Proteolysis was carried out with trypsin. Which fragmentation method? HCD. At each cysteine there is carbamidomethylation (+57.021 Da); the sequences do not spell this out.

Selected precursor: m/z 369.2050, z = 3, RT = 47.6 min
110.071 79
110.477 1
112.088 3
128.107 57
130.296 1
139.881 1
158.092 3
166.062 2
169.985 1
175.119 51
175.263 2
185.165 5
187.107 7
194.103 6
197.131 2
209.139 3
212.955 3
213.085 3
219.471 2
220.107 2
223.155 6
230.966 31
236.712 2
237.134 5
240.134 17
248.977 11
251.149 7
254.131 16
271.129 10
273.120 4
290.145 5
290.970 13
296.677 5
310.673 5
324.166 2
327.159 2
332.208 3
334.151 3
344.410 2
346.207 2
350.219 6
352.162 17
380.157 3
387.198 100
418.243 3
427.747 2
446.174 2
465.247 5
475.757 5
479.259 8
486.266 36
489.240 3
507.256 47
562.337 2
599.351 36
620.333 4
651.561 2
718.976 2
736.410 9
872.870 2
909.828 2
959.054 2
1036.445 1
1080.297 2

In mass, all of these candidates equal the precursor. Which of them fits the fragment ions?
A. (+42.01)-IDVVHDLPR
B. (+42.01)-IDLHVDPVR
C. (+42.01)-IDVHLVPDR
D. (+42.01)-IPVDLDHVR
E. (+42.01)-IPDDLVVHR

Select C ((+42.01)-IDVHLVPDR). Ion matches (b and y): 5 for A, 7 for B, 13 for C, 2 for D and 2 for E.

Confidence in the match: 99%
Matched peaks: immonium H 110.071; immonium R-NH3 112.088; a1 128.107; y1-NH3 158.092; y1 175.119; y3²⁺ 194.103; internal VH-CO 209.139; internal PD 213.085; internal HL-CO 223.155; internal VH 237.134; internal HL 251.149; b4²⁺ 254.131; b2 271.129; y2-NH3 273.120; y2 290.145; b5²⁺ 310.673; internal VHL 350.219; internal DVH 352.162; y3 387.198; y7²⁺ 418.243; internal DVHL 465.247; y8²⁺ 475.757; a4 479.259; y4 486.266; b4-H2O 489.240; b4 507.256; y5 599.351; y6 736.410